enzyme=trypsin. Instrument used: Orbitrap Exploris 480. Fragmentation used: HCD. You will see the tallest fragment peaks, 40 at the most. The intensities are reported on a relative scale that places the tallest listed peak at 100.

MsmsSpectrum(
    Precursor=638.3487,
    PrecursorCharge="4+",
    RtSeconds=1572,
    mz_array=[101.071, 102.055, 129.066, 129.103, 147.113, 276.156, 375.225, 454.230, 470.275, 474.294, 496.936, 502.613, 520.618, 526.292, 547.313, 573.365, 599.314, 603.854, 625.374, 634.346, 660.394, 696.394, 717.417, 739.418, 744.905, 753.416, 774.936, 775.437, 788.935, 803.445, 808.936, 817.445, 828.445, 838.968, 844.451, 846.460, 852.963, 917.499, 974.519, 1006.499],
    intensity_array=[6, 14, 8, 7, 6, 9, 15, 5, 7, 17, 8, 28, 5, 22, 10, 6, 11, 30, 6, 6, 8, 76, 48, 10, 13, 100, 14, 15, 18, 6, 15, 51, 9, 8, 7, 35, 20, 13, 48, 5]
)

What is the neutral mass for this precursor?
Applying (m/z − 1.00728) × 4 yields 2549.366 Da.

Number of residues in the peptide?
24 residues long.

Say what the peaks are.
- 147.113: y1 +K
- 276.156: y2 +E
- 375.225: y3 +V
- 474.294: y4 +V
- 573.365: y5 +V
- 660.394: y6 +S
- 717.417: y7 +G
- 846.460: y8 +E
- 917.499: y9 +A
- 974.519: y10 +G
- 470.275: b4
- 599.314: b5 +E
- 547.313: b9 2+
- 603.854: b10 2+ +I
- 696.394: b12 2+ +AN
- 753.416: b13 2+ +N
- 502.613: b13 3+
- 788.935: b14 2+ +A
- 526.292: b14 3+
- 817.445: b15 2+ +G
- 852.963: b16 2+ +A
- 129.103: y1-H2O
- 828.445: y8-H2O
- 744.905: b13-NH3 2+
- 808.936: b15-NH3 2+
- 844.451: b16-NH3 2+
- 129.066: internal-AG
- 101.071: imm(Q)
- 102.055: imm(E)

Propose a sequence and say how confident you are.
RALEEPLRQIANNAGAEGSVVVEK (prob. 0.99)

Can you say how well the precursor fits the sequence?
m/z calculated: 638.3463. Resulting error: +3.7 ppm.